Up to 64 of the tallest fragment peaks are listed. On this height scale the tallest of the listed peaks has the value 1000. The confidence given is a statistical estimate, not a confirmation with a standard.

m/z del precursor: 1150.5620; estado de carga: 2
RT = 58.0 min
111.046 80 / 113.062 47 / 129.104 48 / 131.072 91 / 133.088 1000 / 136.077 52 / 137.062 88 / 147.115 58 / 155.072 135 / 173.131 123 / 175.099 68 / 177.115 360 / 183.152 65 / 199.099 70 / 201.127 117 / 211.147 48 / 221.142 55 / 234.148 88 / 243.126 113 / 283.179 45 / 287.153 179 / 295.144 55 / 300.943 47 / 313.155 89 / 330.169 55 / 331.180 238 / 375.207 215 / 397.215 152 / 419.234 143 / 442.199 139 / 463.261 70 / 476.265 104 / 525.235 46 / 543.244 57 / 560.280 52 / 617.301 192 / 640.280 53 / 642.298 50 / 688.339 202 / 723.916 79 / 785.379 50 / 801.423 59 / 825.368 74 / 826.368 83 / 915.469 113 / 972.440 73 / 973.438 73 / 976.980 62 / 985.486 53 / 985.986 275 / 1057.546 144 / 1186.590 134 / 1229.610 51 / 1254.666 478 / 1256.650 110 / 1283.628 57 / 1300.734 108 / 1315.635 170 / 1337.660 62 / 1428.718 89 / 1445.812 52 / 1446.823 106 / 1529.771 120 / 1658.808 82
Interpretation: SLEPSQETLEEAANIAGYYSK (high, 99%)
Modified residues: none | Calculated mass: 2299.0856 Da | Backbone bonds with an ion: 16 of 20 | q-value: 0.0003 | From protein: Rqc2 homolog RqcH (fbnA, A0A1D2KVW8) | Species: Brochothrix thermosphacta
Peaks accounted for: y1-H2O 129.10, Y immonium 136.08, y1 147.12, a2 173.13, b2 201.13, y2 234.15, int(PSQ-H2O) 295.14, int(PSQ) 313.16, b3 330.17, y3 397.22, int(EPSQ) 442.20, y4 560.28, y5 617.30, y6 688.34, y7 801.42, y8 915.47, y18-H2O++ 976.98, y18++ 985.99, y10 1057.55, y11 1186.59, y12 1315.64, y13 1428.72, y14 1529.77, y15 1658.81

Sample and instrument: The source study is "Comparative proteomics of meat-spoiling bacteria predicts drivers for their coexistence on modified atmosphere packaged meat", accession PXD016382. Sample details: material: bacterial cells; medium: meat simulation medium; time: exponential growth phase. The proteins underwent trypsin digestion. Fragmentation by HCD; spectra measured on Q Exactive HF-X.